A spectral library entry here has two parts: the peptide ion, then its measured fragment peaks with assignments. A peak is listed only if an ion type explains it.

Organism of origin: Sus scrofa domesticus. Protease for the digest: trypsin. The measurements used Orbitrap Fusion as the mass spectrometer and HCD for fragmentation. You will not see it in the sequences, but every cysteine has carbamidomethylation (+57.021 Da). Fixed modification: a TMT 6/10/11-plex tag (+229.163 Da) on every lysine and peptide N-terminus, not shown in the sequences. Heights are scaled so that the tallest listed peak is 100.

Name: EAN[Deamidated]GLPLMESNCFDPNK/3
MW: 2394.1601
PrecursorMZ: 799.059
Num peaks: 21
102.055 4 immonium E
104.053 5 immonium M
120.081 14 immonium F
133.043 10 immonium C(cam)
230.170 57 tag ion
294.190 5 y3++
342.185 5 int(PLM)
359.213 8 b1
376.275 60 y1
430.250 9 b2
471.224 7 int(PLME)
490.318 18 y2
545.276 27 b3
587.371 100 y3
602.297 24 b4
687.386 12 a5
702.399 17 y4
715.381 66 b5
849.460 9 y5
897.523 6 a7
925.518 31 b7
Reliability: 0.99